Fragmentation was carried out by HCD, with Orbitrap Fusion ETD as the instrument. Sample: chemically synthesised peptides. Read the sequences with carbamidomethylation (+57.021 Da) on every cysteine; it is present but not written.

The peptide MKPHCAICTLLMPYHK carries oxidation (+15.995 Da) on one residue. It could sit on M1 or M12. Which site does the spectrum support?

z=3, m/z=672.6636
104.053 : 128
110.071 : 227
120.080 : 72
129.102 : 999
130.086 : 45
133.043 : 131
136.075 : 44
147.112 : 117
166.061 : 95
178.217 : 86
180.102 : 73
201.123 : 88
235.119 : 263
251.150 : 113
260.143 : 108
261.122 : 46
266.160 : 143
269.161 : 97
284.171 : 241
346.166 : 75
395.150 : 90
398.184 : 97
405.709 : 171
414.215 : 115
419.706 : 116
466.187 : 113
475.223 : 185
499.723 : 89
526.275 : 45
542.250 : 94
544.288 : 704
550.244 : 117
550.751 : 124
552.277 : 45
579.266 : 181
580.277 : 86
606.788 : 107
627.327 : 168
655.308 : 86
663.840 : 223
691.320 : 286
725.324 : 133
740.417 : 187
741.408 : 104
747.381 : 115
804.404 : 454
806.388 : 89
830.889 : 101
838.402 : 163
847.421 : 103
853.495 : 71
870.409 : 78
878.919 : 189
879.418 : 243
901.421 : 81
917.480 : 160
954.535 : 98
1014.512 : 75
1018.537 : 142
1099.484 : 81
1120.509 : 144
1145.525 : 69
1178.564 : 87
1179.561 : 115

Modification site M12, peptide MKPHCAICTLLM[Oxidation]PYHK. M12, not M1, is consistent with y5+ at 691.320, y6+ at 804.404 and y14++ at 878.919.

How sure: 0.99
Annotation: 104.053 (M immonium) | 110.071 (H immonium) | 129.102 (y1-H2O+) | 130.086 (y1-NH3+) | 133.043 (C(cam) immonium) | 136.075 (Y immonium) | 147.112 (y1+) | 235.119 (PH internal) | 260.143 (b2+) | 261.122 (LM[Oxidation] internal) | 266.160 (y2-H2O+) | 284.171 (y2+) | 346.166 (y5++) | 395.150 (PHC internal) | 398.184 (PYH internal) | 419.706 (b7++) | 466.187 (PHCA internal) | 499.723 (b8++) | 526.275 (y4-H2O+) | 544.288 (y4+) | 550.244 (b9++) | 550.751 (b9++ M+1) | 579.266 (PHCAI internal) | 580.277 (PHCAI internal M+1) | 606.788 (b10++) | 627.327 (y5-CH4SO+) | 691.320 (y5+) | 725.324 (b6+) | 740.417 (y6-CH4SO+) | 741.408 (y6-CH4SO+ M+1) | 804.404 (y6+) | 838.402 (b7+) | 853.495 (y7-CH4SO+) | 870.409 (y14-NH3++) | 878.919 (y14++) | 879.418 (y14++ M+1) | 917.480 (y7+) | 954.535 (y8-CH4SO+) | 1018.537 (y8+) | 1099.484 (b9+) | 1178.564 (y9+) | 1179.561 (y9+ M+1)